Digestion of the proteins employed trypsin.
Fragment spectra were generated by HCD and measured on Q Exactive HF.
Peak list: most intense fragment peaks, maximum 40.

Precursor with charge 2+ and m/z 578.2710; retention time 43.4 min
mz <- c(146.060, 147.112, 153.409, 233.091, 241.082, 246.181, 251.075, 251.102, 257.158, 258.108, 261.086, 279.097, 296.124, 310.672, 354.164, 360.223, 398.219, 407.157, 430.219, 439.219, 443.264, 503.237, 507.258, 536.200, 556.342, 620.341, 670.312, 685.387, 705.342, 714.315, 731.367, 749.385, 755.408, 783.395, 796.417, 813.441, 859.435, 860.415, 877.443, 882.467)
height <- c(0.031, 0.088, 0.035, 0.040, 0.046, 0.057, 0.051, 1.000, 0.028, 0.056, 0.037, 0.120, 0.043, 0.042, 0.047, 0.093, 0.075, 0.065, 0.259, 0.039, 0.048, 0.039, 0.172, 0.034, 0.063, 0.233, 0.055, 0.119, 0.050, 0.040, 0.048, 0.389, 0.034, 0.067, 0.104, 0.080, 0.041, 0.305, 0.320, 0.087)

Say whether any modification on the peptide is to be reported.
Yes, the peptide carries oxidation on M6.

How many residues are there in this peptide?
9 residues.

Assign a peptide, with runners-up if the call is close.
DYQELM(+15.99)NVK
ID confidence: very high
Close rivals: -

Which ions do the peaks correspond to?
- 147.112: y1
- 246.181: y2
- 360.223: y3
- 507.258: y4
- 620.341: y5
- 310.672: y5(2+)
- 749.385: y6
- 877.443: y7
- 279.097: b2
- 407.157: b3
- 536.200: b4
- 443.264: y4-CH4SO
- 556.342: y5-CH4SO
- 685.387: y6-CH4SO
- 731.367: y6-H2O
- 813.441: y7-CH4SO
- 859.435: y7-H2O
- 860.415: y7-NH3
- 430.219: y7-H2O(2+)
- 261.086: b2-H2O
- 251.102: a2
- 258.108: internal QE